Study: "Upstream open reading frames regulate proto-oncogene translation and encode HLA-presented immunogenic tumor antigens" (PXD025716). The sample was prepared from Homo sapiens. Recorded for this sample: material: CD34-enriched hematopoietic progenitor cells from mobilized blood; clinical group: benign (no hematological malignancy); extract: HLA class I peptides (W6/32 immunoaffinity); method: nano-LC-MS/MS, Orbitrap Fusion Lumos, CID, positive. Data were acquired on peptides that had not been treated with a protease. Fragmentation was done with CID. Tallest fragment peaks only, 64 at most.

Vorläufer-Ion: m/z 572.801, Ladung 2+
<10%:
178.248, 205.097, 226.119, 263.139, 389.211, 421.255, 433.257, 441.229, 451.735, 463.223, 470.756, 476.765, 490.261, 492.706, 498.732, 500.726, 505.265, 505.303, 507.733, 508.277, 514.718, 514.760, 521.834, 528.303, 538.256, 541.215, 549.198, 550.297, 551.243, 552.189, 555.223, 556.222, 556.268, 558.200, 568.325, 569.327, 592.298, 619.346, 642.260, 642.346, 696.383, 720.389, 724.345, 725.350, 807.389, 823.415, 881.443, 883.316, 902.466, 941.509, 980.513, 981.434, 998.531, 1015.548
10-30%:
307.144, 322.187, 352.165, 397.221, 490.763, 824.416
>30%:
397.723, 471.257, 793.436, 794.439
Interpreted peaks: 322.187 = y(2); 421.255 = y(3); 568.325 = y(4); 696.383 = y(5); 793.436 = y(6); 397.221 = y(6)++; 470.756 = y(7)++; 205.097 = b(2); 352.165 = b(3); 724.345 = b(6); 823.415 = b(7); 490.261 = b(8)++
Peptide: FGFPQFVRF
Assignment confidence: confident
Modified residues: none
Elemental formula: C59H77N13O11
Monoisotopic mass: 1143.5866 Da
Explained intensity: 25%
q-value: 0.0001
From protein: Ribonuclease H2 subunit A (RNASEH2A, O75792)
Organism: Homo sapiens
Precursor neutral mass: 1143.587 Da